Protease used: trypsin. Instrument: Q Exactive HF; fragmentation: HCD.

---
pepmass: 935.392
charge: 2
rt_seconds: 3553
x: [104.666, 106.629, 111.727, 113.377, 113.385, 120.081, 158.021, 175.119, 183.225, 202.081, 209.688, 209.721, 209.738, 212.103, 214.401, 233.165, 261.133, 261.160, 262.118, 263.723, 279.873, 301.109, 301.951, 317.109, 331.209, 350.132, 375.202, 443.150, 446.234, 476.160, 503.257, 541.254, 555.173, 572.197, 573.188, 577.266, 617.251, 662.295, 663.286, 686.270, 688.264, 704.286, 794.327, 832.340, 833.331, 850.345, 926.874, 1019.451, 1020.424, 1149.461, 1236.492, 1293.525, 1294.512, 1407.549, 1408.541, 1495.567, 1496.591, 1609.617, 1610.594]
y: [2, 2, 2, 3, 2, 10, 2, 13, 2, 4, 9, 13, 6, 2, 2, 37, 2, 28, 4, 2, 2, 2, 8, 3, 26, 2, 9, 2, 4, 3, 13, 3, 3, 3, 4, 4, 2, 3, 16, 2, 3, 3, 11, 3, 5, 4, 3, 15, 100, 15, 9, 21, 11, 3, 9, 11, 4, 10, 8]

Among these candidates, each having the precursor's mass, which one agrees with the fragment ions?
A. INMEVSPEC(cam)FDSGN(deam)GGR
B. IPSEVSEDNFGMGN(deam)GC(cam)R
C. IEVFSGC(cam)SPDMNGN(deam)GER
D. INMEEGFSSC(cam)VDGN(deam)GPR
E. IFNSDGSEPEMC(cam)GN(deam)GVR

The answer is E. For the b and y ions, the match counts are 1 for A, 1 for B, 1 for C, 2 for D and 17 for E.

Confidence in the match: firm, 99%
Assigned peaks:
175.119 y1
331.209 y3
446.234 y4
503.257 y5
663.286 y6
794.327 y7
1020.424 y9
1149.461 y10
1236.492 y11
1293.525 y12
1408.541 y13
1495.567 y14
1609.617 y15
261.160 b2
375.202 b3
577.266 b5
850.345 b8
617.251 b6-NH3
704.286 b7-NH3
832.340 b8-H2O
833.331 b8-NH3
233.165 a2
926.874 precursor-NH3++
202.081 NS internal
262.118 FN internal
317.109 NSD internal
120.081 imm. F